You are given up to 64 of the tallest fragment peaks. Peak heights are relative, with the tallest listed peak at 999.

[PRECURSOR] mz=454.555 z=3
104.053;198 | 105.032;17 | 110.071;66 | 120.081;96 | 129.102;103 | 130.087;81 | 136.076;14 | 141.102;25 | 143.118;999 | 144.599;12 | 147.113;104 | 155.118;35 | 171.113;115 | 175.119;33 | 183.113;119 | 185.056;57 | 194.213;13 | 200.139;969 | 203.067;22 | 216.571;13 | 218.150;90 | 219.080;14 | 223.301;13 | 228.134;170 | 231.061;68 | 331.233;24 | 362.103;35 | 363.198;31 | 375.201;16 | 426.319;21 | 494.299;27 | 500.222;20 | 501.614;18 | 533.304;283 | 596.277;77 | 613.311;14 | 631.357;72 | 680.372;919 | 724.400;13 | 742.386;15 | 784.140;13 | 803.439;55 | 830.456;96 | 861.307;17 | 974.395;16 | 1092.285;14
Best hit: GIDDMAQHYLAK - secure
Formula: C59H92N16O19S; Calculated mass: 1360.6445 Da; Residues the ladder does not order: G1-I2, D3-M5, A6-Q7
Peaks accounted for: a2+ 143.118, y2-H2O+ 200.139, imm. M 104.053, b2+ 171.113, y1+ 147.113, y1-H2O+ 129.102, y7+ 830.456, y2+ 218.150, y1-NH3+ 130.087, y10++ 596.277, y5+ 631.357, imm. H 110.071, int. DDM 362.103, y4+ 494.299, y3+ 331.233, int. AQHY 500.222, y6-NH3+ 742.386, imm. Y 136.076

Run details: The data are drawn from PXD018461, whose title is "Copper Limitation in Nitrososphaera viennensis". The sample originates from Nitrososphaera viennensis EN76. Sample details: strain: EN76; material: cells; treatment: copper limitation (TETA chelator); time: 13 days; extract: TRIzol protein extract. Enzymatic digestion was performed using trypsin. The spectra were recorded on Q Exactive Plus. Fragment m/z values are singly charged equivalents where a charge could be assigned, and as recorded otherwise.